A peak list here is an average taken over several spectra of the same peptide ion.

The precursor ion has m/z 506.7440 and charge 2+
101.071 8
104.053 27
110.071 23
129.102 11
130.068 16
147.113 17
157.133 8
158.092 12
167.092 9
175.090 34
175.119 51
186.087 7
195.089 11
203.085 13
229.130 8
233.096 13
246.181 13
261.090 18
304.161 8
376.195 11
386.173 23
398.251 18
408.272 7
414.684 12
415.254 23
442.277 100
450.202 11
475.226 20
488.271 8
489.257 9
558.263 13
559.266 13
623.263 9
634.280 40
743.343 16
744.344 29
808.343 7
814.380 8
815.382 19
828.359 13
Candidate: LAGHEESGGR, 0.99
Chemical formula: C40H65N15O16 | Calculated mass: 1011.4734 Da | Explained intensity: 28% | From protein: GMP reductase (guaC, P60560) | Location: 245-254
Interpreted peaks: y1 at 175.119 | y4 at 376.195 | y6 at 634.280 | y7++ at 386.173 | y8 at 828.359 | y8++ at 414.684 | y9++ at 450.202 | y1-NH3 at 158.092 | a2 at 157.133 | H immonium at 110.071

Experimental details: The biological material was derived from Escherichia coli. Peptide fragmentation: HCD.